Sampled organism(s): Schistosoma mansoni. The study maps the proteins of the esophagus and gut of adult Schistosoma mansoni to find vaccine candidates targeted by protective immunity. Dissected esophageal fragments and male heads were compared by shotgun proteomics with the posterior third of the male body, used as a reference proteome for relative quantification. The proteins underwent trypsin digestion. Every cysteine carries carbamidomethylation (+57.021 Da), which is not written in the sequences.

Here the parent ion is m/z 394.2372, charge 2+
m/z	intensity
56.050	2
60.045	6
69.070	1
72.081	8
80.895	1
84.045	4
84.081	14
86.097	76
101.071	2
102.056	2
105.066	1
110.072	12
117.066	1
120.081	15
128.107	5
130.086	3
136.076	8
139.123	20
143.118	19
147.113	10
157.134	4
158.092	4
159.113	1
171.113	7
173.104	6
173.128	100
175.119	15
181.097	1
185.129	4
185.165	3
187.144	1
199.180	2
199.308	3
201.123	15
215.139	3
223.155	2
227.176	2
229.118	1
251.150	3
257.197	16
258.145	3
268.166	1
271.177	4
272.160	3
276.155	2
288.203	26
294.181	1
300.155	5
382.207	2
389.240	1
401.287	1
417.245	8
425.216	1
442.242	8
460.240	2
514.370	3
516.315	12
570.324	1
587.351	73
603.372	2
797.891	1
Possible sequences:
- SIAVEIR (98%)
Modified residues: none
Chemical formula: C34H62N10O11
Calculated monoisotopic mass: 786.4600 Da
Error: -0.1 ppm
Bond coverage: 5 of 6
Source protein: Putative alpha-glucosidase (A0A3Q0KD49)
Position in protein: 105-111
Species: Schistosoma mansoni
Neutral mass: 786.460 Da
Identified fragments: 60.05 (a1); 72.08 (immonium V); 84.05 (immonium E-H2O); 86.10 (immonium L/I); 102.06 (immonium E); 143.12 (internal AV-CO); 157.13 (internal IA-CO); 158.09 (y1-NH3); 171.11 (internal AV); 173.13 (a2); 175.12 (y1); 185.13 (internal IA); 201.12 (b2); 229.12 (internal VE); 271.18 (y2-NH3); 272.16 (b3); 288.20 (y2); 294.18 (y5++); 300.16 (internal AVE); 417.25 (y3); 516.32 (y4); 570.32 (y5-NH3); 587.35 (y5)